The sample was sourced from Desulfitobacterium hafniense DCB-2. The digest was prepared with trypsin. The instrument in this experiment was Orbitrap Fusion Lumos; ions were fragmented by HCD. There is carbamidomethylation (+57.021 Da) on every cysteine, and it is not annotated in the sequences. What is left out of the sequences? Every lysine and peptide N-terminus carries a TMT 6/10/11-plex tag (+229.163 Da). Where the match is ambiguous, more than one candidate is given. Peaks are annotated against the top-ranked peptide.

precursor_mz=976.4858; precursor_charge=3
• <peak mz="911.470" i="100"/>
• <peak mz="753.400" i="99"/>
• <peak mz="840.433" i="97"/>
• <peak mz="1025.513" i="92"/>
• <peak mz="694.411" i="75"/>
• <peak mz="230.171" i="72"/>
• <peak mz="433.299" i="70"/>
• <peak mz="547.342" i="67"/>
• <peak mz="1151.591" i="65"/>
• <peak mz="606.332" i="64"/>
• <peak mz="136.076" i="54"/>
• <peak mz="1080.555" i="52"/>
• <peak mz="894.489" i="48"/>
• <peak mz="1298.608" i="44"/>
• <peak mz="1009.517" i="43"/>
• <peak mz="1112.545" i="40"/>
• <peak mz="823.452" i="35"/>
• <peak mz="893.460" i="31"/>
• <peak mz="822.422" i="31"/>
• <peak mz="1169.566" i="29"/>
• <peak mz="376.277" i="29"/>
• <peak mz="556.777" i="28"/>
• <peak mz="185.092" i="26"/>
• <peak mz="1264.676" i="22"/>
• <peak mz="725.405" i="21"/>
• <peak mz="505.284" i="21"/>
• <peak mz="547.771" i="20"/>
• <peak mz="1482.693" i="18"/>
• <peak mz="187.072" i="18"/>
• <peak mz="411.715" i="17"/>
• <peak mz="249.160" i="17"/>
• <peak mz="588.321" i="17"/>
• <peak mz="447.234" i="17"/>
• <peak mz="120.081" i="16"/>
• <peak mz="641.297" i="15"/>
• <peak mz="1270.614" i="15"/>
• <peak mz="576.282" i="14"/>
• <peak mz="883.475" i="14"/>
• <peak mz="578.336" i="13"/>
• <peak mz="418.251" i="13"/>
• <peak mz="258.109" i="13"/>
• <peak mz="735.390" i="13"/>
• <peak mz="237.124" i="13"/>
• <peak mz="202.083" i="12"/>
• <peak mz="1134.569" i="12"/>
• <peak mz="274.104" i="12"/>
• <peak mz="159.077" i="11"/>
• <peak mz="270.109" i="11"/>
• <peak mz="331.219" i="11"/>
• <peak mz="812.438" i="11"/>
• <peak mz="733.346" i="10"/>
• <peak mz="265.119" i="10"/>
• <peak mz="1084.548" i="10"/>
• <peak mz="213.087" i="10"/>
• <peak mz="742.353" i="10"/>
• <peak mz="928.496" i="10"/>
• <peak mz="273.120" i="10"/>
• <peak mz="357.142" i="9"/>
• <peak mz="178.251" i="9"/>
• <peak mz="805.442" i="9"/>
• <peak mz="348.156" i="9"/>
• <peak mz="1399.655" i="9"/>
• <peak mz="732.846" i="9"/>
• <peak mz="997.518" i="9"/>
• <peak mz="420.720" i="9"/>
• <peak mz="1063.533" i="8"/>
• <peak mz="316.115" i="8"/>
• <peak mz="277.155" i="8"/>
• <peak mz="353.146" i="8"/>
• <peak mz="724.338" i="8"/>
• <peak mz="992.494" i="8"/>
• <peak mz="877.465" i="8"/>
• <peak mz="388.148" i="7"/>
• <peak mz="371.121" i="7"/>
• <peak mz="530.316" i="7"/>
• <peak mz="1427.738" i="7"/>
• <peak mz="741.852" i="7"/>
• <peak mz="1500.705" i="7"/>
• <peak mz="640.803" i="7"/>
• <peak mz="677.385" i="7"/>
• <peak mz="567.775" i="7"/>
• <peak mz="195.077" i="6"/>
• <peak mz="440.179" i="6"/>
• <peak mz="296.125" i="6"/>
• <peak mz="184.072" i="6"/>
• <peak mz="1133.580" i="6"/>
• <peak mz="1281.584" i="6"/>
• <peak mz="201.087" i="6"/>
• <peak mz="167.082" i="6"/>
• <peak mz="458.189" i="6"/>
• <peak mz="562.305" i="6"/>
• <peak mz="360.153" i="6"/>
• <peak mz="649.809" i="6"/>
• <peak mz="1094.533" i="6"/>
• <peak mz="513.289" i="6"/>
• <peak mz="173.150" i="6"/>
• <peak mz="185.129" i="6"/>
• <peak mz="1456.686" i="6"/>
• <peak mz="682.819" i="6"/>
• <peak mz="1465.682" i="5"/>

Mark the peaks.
{"y1 +K": 376.277, "y2 +G": 433.299, "y3 +N": 547.342, "y4 +F": 694.411, "y5 +E": 823.452, "y6 +A": 894.489, "y7 +D": 1009.517, "y8 +A": 1080.555, "y9 +A": 1151.591, "y10 +I": 1264.676, "y11 +Y": 1427.738, "b1 +T": 331.219, "b2 +S": 418.251, "b3 +S": 505.284, "b4 +T": 606.332, "b5 +F": 753.400, "b6 +S": 840.433, "b7 +A": 911.470, "b8 +N": 1025.513, "b9 +S": 1112.545, "b10 +G": 1169.566, "b11 +E": 1298.608, "b12 +T": 1399.655, "b13 +T": 1500.705, "y3-NH3": 530.316, "y4-NH3": 677.385, "y5-H2O": 805.442, "y6-NH3": 877.465, "y7-NH3": 992.494, "y8-NH3": 1063.533, "y9-H2O": 1133.580, "y9-NH3": 1134.569, "b4-H2O": 588.321, "b5-H2O": 735.390, "b6-H2O": 822.422, "b7-H2O": 893.460, "b9-H2O": 1094.533, "b11-NH3": 1281.584, "b13-H2O": 1482.693, "a4": 578.336, "a5": 725.405, "a6": 812.438, "a7": 883.475, "a8": 997.518, "a9": 1084.548, "a11": 1270.614, "internal SA": 159.077, "internal NS-H2O": 184.072, "internal IA": 185.129, "internal GE": 187.072, "internal AE": 201.087, "internal NS": 202.083, "internal TY-CO": 237.124, "internal YI-CO": 249.160, "internal AAD": 258.109, "internal TY": 265.119, "internal SAN": 273.120, "internal SGE": 274.104, "internal YI": 277.155, "internal DAE": 316.115, "internal AEF": 348.156, "internal SANS": 360.153, "internal NSGE": 388.148, "Imm-F": 120.081, "Imm-Y": 136.076, "cleaved tag": 230.171}

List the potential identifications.
1) TSSTFSANSGETTYIAADAEFNGK	99%

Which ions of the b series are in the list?
b1, b2, b3, b4, b5, b6, b7, b8, b9, b10, b11, b12 and b13.

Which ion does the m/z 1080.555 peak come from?
The ion observed at m/z 1080.555 is y8. It represents the last 8 residues (ADAEFNGK), charge 1+.

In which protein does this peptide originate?
Polymer-forming cytoskeletal protein (Dhaf_4436, B8FVN9), residues 11 to 34.